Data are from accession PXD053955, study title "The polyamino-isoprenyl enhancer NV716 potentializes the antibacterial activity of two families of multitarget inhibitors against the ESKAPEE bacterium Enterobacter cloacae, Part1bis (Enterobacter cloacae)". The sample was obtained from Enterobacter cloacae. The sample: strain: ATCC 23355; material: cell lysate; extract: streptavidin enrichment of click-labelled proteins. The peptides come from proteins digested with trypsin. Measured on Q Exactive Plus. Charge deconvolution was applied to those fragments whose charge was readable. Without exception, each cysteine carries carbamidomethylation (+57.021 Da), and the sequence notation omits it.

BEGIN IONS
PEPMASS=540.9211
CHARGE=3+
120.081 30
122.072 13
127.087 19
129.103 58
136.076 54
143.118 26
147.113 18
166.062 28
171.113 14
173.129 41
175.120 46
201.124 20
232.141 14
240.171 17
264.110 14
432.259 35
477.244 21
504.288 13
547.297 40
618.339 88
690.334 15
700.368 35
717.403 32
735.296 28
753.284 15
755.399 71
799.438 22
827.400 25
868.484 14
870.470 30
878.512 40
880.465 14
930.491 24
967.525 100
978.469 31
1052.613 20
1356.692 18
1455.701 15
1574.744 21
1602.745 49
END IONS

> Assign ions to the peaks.
175.120: y1 | 432.259: y4 | 618.339: y5 | 755.399: y6 | 868.484: y7 | 1455.701: y12 | 166.062: b1 | 753.284: b6

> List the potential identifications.
[Formyl]-HTDNEQLHWSVAR - 85%